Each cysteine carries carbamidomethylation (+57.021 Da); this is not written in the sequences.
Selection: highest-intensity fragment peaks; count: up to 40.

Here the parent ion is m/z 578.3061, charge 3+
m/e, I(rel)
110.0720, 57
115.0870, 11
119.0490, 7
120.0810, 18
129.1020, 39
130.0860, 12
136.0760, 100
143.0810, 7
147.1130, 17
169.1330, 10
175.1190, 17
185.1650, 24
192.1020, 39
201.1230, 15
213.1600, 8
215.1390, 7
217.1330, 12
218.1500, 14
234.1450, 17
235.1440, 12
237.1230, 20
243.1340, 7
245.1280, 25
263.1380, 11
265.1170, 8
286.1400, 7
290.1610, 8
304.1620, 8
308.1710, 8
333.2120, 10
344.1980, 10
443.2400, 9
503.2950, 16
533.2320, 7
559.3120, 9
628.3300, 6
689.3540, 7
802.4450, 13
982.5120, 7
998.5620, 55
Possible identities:
* YTYGIHPVLADNITR, probability 0.90
Modifications: none
Elemental formula: C79H121N21O23
Theoretical neutral mass: 1731.8944 Da
Bonds covered: 6 of 14
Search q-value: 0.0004
Source protein: ATP-dependent RNA helicase rok1 (drh-16, Q7SFC8)
Residues: 187-201
Measured neutral mass: 1731.896 Da
Order not fixed by the main ion series: Y1-T2, Y3-H6, P7-V8, A10-D11, N12-T14
Assignments:
y(1)	175.1190
y(4)	503.2950
y(6)	689.3540
y(7)	802.4450
y(9)	998.5620
b(2)	265.1170
y(10)-H2O++	559.3120
a(2)	237.1230
int VL-CO	185.1650
int VL	213.1600
int IT	215.1390
int GIH	308.1710
imm(H)	110.0720
imm(Y)	136.0760

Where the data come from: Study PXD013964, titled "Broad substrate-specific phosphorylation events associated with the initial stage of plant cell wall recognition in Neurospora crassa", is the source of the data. The material is from Neurospora crassa. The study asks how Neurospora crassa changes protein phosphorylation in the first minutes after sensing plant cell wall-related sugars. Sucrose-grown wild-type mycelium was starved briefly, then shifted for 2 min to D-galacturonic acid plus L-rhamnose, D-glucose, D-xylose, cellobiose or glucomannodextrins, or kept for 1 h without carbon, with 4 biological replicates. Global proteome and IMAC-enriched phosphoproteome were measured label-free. Experimental condition: strain: FGSC 2489; genotype: wild type; medium: Vogel's salts, pre-grown on 2% sucrose; treatment: glucomannodextrins; dose: 2 mM; time: 2 minute. Proteins were proteolysed with trypsin. MS instrument: Q Exactive.